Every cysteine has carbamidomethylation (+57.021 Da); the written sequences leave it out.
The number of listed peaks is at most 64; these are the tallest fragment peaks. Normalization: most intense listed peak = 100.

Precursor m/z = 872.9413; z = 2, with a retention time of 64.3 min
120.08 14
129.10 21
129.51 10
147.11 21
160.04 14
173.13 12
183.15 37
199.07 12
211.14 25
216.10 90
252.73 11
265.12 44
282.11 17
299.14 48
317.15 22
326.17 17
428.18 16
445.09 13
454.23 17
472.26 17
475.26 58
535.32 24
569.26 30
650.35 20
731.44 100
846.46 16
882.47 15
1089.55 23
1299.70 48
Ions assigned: 147.11 (y1), 535.32 (y4), 731.44 (y6), 846.46 (y7), 1089.55 (y9), 1299.70 (y11), 650.35 (y11^2), 216.10 (b2), 317.15 (b3), 129.10 (y1-H2O), 199.07 (b2-NH3), 299.14 (b3-H2O), 428.18 (b4-H2O), 183.15 (int. PL-CO), 211.14 (int. PL), 454.23 (int. PLDQ), 472.26 (int. PVFQ), 569.26 (int. PLDQD), 120.08 (imm F)
Best match: SQTEPLDQDPVFQLK - 0.99
Modified residues: none; Molecular formula: C77H121N19O27; Monoisotopic mass: 1743.8679 Da; Mass error: +0.1 ppm; Bonds covered: 8 of 14; Measured neutral mass: 1743.868 Da; Residues the ladder does not order: S1-Q2, P5-L6, D7-Q8, P10-V11, F12-L14

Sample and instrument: The protein sample was treated with trypsin for digestion. Fragmentation by HCD; spectra measured on Q Exactive.